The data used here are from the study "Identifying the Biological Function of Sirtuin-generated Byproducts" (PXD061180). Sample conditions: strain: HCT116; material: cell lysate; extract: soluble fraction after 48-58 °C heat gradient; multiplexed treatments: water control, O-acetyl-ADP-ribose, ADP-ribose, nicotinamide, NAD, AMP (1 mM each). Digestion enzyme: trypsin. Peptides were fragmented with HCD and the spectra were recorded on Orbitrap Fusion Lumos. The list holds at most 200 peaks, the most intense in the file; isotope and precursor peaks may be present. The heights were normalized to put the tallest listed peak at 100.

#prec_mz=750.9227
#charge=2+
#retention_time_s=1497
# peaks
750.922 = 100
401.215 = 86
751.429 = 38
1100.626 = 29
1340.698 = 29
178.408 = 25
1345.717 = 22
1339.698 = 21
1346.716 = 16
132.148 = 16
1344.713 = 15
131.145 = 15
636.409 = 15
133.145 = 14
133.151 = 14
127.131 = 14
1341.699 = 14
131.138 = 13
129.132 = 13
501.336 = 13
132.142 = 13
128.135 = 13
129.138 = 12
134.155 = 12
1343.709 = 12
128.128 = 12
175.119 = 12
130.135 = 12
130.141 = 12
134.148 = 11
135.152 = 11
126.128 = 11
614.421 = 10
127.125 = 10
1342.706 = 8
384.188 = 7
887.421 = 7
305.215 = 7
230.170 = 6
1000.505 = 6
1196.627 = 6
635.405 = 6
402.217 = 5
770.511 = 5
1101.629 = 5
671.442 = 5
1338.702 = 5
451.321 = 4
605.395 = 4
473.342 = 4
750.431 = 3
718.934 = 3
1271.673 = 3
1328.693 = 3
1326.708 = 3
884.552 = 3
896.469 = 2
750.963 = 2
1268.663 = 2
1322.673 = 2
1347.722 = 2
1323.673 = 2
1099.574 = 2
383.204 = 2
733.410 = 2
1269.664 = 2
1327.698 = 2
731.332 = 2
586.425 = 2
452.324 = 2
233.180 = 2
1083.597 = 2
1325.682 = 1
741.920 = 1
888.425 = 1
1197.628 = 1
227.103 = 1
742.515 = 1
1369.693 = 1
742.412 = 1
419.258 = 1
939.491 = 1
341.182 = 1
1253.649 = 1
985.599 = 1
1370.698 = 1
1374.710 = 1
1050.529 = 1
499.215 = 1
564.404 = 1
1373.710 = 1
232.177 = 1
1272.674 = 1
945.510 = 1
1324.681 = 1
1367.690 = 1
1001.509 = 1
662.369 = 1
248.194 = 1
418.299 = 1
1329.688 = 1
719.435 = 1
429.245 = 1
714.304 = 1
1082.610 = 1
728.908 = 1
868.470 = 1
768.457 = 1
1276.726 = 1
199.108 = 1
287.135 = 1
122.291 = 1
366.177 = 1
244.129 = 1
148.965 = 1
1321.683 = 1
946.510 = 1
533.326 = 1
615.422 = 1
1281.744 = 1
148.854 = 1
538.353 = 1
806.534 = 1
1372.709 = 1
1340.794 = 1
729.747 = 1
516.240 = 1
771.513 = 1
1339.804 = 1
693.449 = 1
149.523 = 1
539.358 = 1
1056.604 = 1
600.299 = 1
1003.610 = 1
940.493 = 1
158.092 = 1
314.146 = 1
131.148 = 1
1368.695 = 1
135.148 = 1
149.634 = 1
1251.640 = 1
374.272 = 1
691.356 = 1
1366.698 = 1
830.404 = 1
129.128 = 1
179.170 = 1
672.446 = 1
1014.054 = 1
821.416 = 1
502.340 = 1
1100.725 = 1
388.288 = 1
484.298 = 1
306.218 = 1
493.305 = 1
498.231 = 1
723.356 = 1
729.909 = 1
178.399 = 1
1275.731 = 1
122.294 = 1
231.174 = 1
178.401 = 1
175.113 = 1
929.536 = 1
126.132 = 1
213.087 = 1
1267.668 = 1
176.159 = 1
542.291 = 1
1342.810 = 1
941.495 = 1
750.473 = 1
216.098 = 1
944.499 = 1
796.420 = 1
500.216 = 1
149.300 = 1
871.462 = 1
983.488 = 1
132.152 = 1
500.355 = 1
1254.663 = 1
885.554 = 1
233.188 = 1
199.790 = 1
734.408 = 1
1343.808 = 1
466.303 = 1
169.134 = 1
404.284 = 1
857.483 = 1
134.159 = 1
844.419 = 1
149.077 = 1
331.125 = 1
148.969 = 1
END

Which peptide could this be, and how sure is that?
- [TMTpro]-PVIGVNTDPER - 99%

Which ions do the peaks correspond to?
126.128 (reporter ion) | 126.132 (reporter ion) | 127.125 (reporter ion) | 127.131 (reporter ion) | 128.128 (reporter ion) | 128.135 (reporter ion) | 129.128 (reporter ion) | 129.132 (reporter ion) | 129.138 (reporter ion) | 130.135 (reporter ion) | 130.141 (reporter ion) | 131.138 (reporter ion) | 131.145 (reporter ion) | 131.148 (reporter ion) | 132.142 (reporter ion) | 132.148 (reporter ion) | 132.152 (reporter ion) | 133.145 (reporter ion) | 133.151 (reporter ion) | 134.148 (reporter ion) | 134.155 (reporter ion) | 134.159 (reporter ion) | 135.148 (reporter ion) | 135.152 (reporter ion) | 158.092 (y1-NH3) | 175.119 (y1) | 199.108 (int PE-CO) | 213.087 (int DP) | 216.098 (int NT) | 227.103 (int PE) | 287.135 (y2-NH3) | 305.215 (tag ion) | 306.218 (tag ion 13C) | 331.125 (int NTD) | 374.272 (a1) | 383.204 (y3-H2O) | 384.188 (y3-NH3) | 401.215 (y3) | 402.217 (y3 13C) | 473.342 (a2) | 498.231 (y4-H2O) | 499.215 (y4-NH3) | 500.216 (y4-NH3 13C) | 501.336 (b2) | 502.340 (b2 13C) | 516.240 (y4) | 586.425 (a3) | 614.421 (b3) | 615.422 (b3 13C) | 671.442 (b4) | 672.446 (b4 13C) | 714.304 (y6-NH3) | 731.332 (y6) | 741.920 (precursor-H2O^2) | 742.412 (precursor-NH3^2) | 742.515 (a5) | 750.922 (precursor^2) | 751.429 (precursor^2 13C) | 770.511 (b5) | 771.513 (b5 13C) | 830.404 (y7) | 884.552 (b6) | 885.554 (b6 13C) | 887.421 (y8) | 888.425 (y8 13C) | 983.488 (y9-NH3) | 985.599 (b7) | 1000.505 (y9) | 1001.509 (y9 13C) | 1082.610 (b8-H2O) | 1083.597 (b8-NH3) | 1099.574 (y10) | 1100.626 (b8) | 1101.629 (b8 13C)

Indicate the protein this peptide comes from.
NAD kinase 2, mitochondrial (NADK2, Q4G0N4), residues 177 to 187.